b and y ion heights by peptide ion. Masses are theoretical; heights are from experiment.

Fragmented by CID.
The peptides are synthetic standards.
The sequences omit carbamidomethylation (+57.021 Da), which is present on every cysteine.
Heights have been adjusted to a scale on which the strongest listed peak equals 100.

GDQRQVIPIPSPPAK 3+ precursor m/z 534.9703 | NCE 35
158.1050   1 y3^2,
173.0557   1 b2,
218.1499   1 y2,
229.1113   3 b4^2,
250.1474   1 y5^2,
293.1406   1 b5^2,
298.6738   6 y6^2,
301.1143   1 b3,
315.2027   1 y3,
342.6748   9 b6^2,
355.2158   1 y7^2,
399.2169   100 b7^2,
403.7422   70 y8^2,
412.2554   2 y4,
457.2154   2 b4,
460.2842   6 y9^2,
499.2875   3 y5,
504.2853   60 b9^2,
509.8184   5 y10^2,
585.2739   2 b5,
596.3276   39 b11^2,
596.3402   39 y6,
651.8983   4 y12^2,
684.3423   8 b6,
709.4243   3 y7,
715.9276   3 y13^2,
773.4410   1 y14^2,
797.4265   34 b7,
806.4771   75 y8,
894.4792   1 b8,
919.5612   1 y9,
1007.5632   3 b9

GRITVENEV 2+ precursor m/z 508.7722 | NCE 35
214.1299   2 b2,
247.1288   2 y2,
264.1686   1 b5^2,
327.2139   2 b3,
361.1718   7 y3,
385.7114   2 b7^2,
428.2616   7 b4,
450.2327   100 b8^2,
480.2614   1 y8^2,
490.2144   13 y4,
527.3300   22 b5,
589.2828   3 y5,
656.3726   19 b6,
690.3304   1 y6,
770.4155   11 b7,
803.4146   2 y7,
899.4581   22 b8

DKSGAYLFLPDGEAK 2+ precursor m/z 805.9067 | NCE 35
244.1292   3 b2,
331.1612   3 b3,
347.1925   1 y3,
365.1925   1 y7^2,
388.1827   1 b4,
404.2140   26 y4,
459.2198   10 b5,
495.2687   1 y9^2,
498.2635   1 b9^2,
519.2409   2 y5,
576.8004   1 y10^2,
604.3033   8 b11^2,
612.3190   1 y11^2,
616.2937   100 y6,
622.2831   23 b6,
684.3457   1 y13^2,
697.3353   1 b13^2,
729.3777   62 y7,
732.8539   1 b14^2,
735.3672   38 b7,
748.3932   48 y14^2,
876.4462   79 y8,
882.4356   39 b8,
989.5302   60 y9,
995.5197   69 b9,
1092.5724   2 b10,
1152.5935   49 y10,
1207.5994   29 b11,
1223.6306   9 y11,
1264.6208   2 b12,
1280.6521   21 y12,
1367.6842   40 y13,
1393.6635   18 b13,
1464.7006   8 b14

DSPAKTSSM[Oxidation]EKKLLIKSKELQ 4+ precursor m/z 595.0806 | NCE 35
203.0663   3 b2,
250.1292   1 b5^2,
259.1526   1 y4^2,
260.1605   2 y2,
300.1190   1 b3,
302.6687   1 y5^2,
320.2026   1 y8^3,
344.1690   1 b7^2,
366.7162   5 y6^2,
371.1561   2 b4,
389.2031   1 y3,
393.5168   1 b11^3,
400.5956   1 y10^3,
423.2582   3 y7^2,
436.2151   1 b12^3,
443.2939   5 y11^3,
461.2028   2 b9^2,
479.8002   3 y8^2,
486.3081   4 y12^3,
499.2511   1 b5,
517.2980   4 y4,
536.3422   4 y9^2,
549.2991   3 b15^3,
589.7715   1 b11^2,
600.2988   3 b6,
600.3897   3 y10^2,
604.3301   17 y5,
621.0082   4 b17^3,
627.0238   25 y16^3,
653.8190   3 b12^2,
663.7065   9 b18^3,
664.4372   7 y11^2,
669.7221   21 y17^3,
687.3308   3 b7,
693.4012   9 y18^3,
710.3610   4 b13^2,
725.7521   100 y19^3,
728.9585   9 y12^2,
732.4250   16 y6,
744.4153   53 b20^3,
754.7628   2 y20^3,
766.9031   5 b14^2,
774.3629   3 b8,
802.4762   2 y13^2,
823.4451   10 b15^2,
845.5091   4 y7,
887.4926   1 b16^2,
889.5082   2 y15^2,
921.3982   1 b9,
931.0086   3 b17^2,
940.0321   6 y16^2,
958.5931   2 y8,
995.0561   1 b18^2,
1004.0795   1 y17^2,
1039.5981   1 y18^2,
1050.4408   1 b10,
1059.5774   1 b19^2,
1071.6772   1 y9,
1088.1245   1 y19^2,
1131.6405   1 y20^2,
1178.5358   1 b11,
1199.7722   1 y10,
1306.6307   1 b12,
1327.8672   1 y11,
1456.9098   1 y12

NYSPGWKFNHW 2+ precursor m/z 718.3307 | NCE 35
205.0972   1 y1,
278.1135   17 b2,
342.1561   4 y2,
365.1456   17 b3,
366.1848   4 y5^2,
417.2007   4 b7^2,
456.1990   4 y3,
459.2245   14 y6^2,
462.1983   2 b4,
487.7352   5 y7^2,
519.2198   3 b5,
536.2616   29 y8^2,
547.7563   3 b9^2,
579.7776   100 y9^2,
603.2674   15 y4,
616.2858   76 b10^2,
661.3093   14 y10^2,
705.2991   6 b6,
731.3624   12 y5,
833.3940   2 b7,
917.4417   6 y6,
974.4631   8 y7,
980.4625   3 b8,
1071.5159   67 y8,
1094.5054   6 b9,
1158.5480   19 y9,
1231.5643   8 b10

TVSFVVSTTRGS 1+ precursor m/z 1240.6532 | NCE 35
420.2201   4 y4,
435.2238   2 b4,
521.2678   5 y5,
534.2922   8 b5,
608.2998   8 y6,
633.3607   3 b6,
707.3682   5 y7,
720.3926   3 b7,
806.4366   8 y8,
821.4404   1 b8,
922.4880   1 b9,
953.5051   13 y9,
1040.5371   7 y10,
1078.5891   100 b10,
1135.6106   62 b11,
1139.6055   10 y11

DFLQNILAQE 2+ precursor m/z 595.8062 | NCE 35
263.1026   4 b2,
276.1190   14 y2,
347.1561   20 y3,
376.1867   7 b3,
460.2402   89 y4,
504.2453   9 b4,
573.3243   11 y5,
618.2882   8 b5,
687.3672   17 y6,
731.3723   100 b6,
815.4258   7 y7,
844.4564   38 b7,
915.4935   20 b8,
928.5098   2 y8,
1043.5520   20 b9,
1075.5782   1 y9

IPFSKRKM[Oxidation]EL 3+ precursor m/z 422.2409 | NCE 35
132.1019   3 y1,
211.1441   2 b2,
261.1445   1 y2,
287.1734   1 b5^2,
346.6916   1 y5^2,
358.2125   1 b3,
365.2239   13 b6^2,
408.1799   3 y3,
410.7391   5 y6^2,
429.2714   1 b7^2,
445.2445   1 b4,
454.2551   2 y7^2,
502.7891   3 b8^2,
527.7893   20 y8^2,
536.2748   1 y4,
567.3104   16 b9^2,
573.3395   1 b5,
576.3157   100 y9^2,
692.3760   1 y5,
729.4406   2 b6,
820.4709   1 y6,
907.5030   1 y7

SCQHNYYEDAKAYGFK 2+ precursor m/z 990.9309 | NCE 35
294.1812   1 y2,
351.2027   12 y3,
376.1285   2 b3,
450.2347   1 y8^2,
513.1874   22 b4,
514.2660   35 y4,
541.7034   1 b8^2,
585.3031   46 y5,
596.2877   1 y10^2,
599.2169   6 b9^2,
627.2303   37 b5,
634.7355   1 b10^2,
698.7830   2 b11^2,
713.3981   19 y6,
734.3015   12 b12^2,
734.8408   12 y12^2,
784.4352   100 y7,
790.2937   60 b6,
803.3702   44 y13^2,
815.8332   12 b13^2,
844.3439   7 b14^2,
867.3995   18 y14^2,
899.4622   44 y8,
917.8781   40 b15^2,
947.4149   19 y15^2,
953.3571   43 b7,
1028.5048   32 y9,
1082.3997   45 b8,
1191.5681   84 y10,
1197.4265   100 b9,
1268.4636   50 b10,
1354.6313   77 y11,
1396.5586   38 b11,
1467.5957   14 b12,
1468.6743   89 y12,
1605.7333   36 y13,
1630.6591   41 b13,
1687.6805   7 b14,
1733.7919   2 y14,
1834.7489   2 b15

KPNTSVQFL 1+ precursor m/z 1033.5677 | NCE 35
340.1979   3 b3,
407.2289   5 y3,
441.2456   9 b4,
506.2973   2 y4,
528.2776   12 b5,
593.3293   1 y5,
627.3461   64 b6,
694.3770   7 y6,
755.4046   60 b7,
808.4199   10 y7,
902.4730   100 b8,
905.4727   33 y8

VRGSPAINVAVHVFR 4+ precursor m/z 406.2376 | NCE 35
157.1028   2 b3^2,
175.1190   3 y1,
186.7764   2 y4^3,
211.1315   1 y3^2,
249.1452   12 b5^2,
256.1768   1 b2,
276.5011   5 y7^3,
279.6610   2 y4^2,
284.6637   27 b6^2,
313.1983   1 b3,
314.5154   16 y8^3,
322.1874   2 y2,
329.1952   6 y5^2,
341.2057   50 b7^2,
352.2101   37 y9^3,
364.7137   25 y6^2,
398.2272   13 b8^2,
400.2303   8 b4,
401.2315   2 b12^3,
408.2400   1 y11^3,
414.2480   21 y7^2,
421.2558   2 y3,
434.2543   1 b13^3,
437.2507   1 y12^3,
447.7614   19 b9^2,
456.2578   1 y13^3,
471.2694   100 y8^2,
483.2771   6 b14^3,
483.2800   6 b10^2,
497.2831   3 b5,
527.8115   35 y9^2,
558.3147   2 y4,
563.3300   4 y10^2,
568.3202   44 b6,
601.3436   2 b12^2,
611.8564   1 y11^2,
655.3724   1 y12^2,
657.3831   1 y5,
681.4042   5 b7,
724.4120   1 b14^2,
728.4202   2 y6,
795.4471   1 b8,
827.4886   1 y7,
894.5156   1 b9

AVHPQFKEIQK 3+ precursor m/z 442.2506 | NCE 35
138.0893   1 y2^2,
147.1128   3 y1,
171.1128   8 b2,
203.1159   1 b4^2,
259.1526   1 y4^2,
267.1452   1 b5^2,
275.1714   1 y2,
308.1717   23 b3,
323.2001   2 y5^2,
388.2554   4 y3,
396.7343   2 y6^2,
404.7269   2 b7^2,
405.2245   2 b4,
460.7636   3 y7^2,
469.2481   2 b8^2,
509.2900   100 y8^2,
517.2980   8 y4,
525.7902   4 b9^2,
533.2831   4 b5,
577.8195   96 y9^2,
589.8195   7 b10^2,
627.3537   3 y10^2,
645.3930   2 y5,
680.3515   12 b6,
792.4614   3 y6,
808.4464   1 b7,
920.5200   3 y7,
937.4890   1 b8,
1017.5728   1 y8,
1050.5731   1 b9

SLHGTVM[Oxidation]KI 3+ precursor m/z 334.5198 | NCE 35
132.1019   8 y1,
198.1055   2 b4^2,
201.1234   19 b2,
204.1198   2 y3^2,
248.6293   14 b5^2,
253.6540   19 y4^2,
260.1969   8 y2,
298.1635   31 b6^2,
304.1778   10 y5^2,
338.1823   2 b3,
371.6812   2 b7^2,
395.2037   3 b4,
401.2180   41 y7^2,
407.2323   100 y3,
435.7287   53 b8^2,
457.7600   35 y8^2,
496.2514   10 b5,
506.3007   11 y4,
595.3198   2 b6,
742.3552   3 b7

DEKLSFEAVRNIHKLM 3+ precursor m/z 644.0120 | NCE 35
187.0895   1 b3^2,
196.1223   1 y3^2,
243.6316   1 b4^2,
245.0768   3 b2,
263.1424   9 y2,
287.1476   1 b5^2,
321.1938   1 y5^2,
360.6818   1 b6^2,
373.1718   5 b3,
378.2153   1 y6^2,
391.2374   13 y3,
425.2031   1 b7^2,
456.2658   1 y7^2,
460.7216   1 b8^2,
486.2558   16 b4,
505.8000   3 y8^2,
510.2558   2 b9^2,
528.2963   11 y4,
541.3186   11 y9^2,
573.2878   4 b5,
605.8399   100 y10^2,
641.3803   1 y5,
645.3279   1 b11^2,
679.3741   9 y11^2,
701.8699   3 b12^2,
720.3563   2 b6,
722.8901   56 y12^2,
755.4233   3 y6,
770.3994   56 b13^2,
779.4321   69 y13^2,
834.4468   66 b14^2,
843.4796   48 y14^2,
849.3989   4 b7,
890.9888   7 b15^2,
908.0009   1 y15^2,
911.5244   4 y7,
920.4360   1 b8,
1010.5928   1 y8,
1019.5044   1 b9,
1081.6299   1 y9,
1175.6055   1 b10,
1210.6725   1 y10,
1289.6484   1 b11,
1357.7408   1 y11,
1402.7325   1 b12,
1539.7914   1 b13